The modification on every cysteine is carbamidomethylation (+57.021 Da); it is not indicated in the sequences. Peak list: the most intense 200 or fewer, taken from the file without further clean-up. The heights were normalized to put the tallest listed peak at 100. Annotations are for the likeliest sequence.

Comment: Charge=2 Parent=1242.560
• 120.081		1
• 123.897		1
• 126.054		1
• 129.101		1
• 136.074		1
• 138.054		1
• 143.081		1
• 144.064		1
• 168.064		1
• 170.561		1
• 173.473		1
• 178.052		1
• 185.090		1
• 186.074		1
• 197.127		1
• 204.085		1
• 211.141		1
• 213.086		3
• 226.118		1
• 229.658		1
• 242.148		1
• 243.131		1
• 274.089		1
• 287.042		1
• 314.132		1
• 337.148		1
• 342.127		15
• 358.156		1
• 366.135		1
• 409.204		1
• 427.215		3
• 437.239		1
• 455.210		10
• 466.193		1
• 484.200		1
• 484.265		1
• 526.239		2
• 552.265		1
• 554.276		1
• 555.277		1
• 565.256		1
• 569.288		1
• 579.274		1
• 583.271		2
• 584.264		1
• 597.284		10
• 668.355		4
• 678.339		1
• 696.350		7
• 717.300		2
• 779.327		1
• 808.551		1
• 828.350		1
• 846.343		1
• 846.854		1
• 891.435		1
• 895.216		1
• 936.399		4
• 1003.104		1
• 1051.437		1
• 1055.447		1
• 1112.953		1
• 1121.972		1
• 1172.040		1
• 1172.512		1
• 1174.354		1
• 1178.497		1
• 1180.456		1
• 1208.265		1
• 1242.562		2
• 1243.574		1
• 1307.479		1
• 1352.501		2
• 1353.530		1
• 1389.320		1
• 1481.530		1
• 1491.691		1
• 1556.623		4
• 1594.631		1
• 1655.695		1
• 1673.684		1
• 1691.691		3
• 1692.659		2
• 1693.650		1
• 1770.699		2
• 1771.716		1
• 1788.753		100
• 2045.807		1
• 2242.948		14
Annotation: y8 = 936.399 | y9 = 1051.437 | y10 = 1180.456 | y12 = 1352.501 | y13 = 1481.530 | y14 = 1594.631 | y15 = 1691.691 | y15^2+ = 846.343 | y16 = 1788.753 | y20 = 2242.948 | y20^2+ = 1121.972 | b2 = 143.081 | b3 = 242.148 | b6 = 583.271 | b7 = 696.350 | y15-18 = 1673.684 | y16-18 = 1770.699 | y20-18^2+ = 1112.953 | b6-18 = 565.256 | b7-18 = 678.339 | a6 = 555.277 | a7 = 668.355 | internal PD-28 = 185.090 | internal VP = 197.127 | internal IP = 211.141 | internal PD = 213.086 | internal EI = 243.131 | internal PDE = 342.127 | internal DEI = 358.156 | internal EIPP = 437.239 | internal PDEI = 455.210 | internal PDEIP = 552.265 | y16-18 iso1 = 1771.716
Best match: AAVPDEIPPLEGDEDASRMEEVD
Match confidence: highly likely
Lower-ranked matches: none in contention
Modifications: none
Formula: C103H162N26O43S
Theoretical neutral mass: 2483.1010 Da
Matched intensity: 76%
Residues whose order the peaks leave open: P4-E6, G12-D13, A16-D23

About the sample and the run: Species in the dataset: Homo sapiens and Mus musculus. Note that the peptides were measured with no protease digestion. The mass spectrometer used for acquisition was Q Exactive.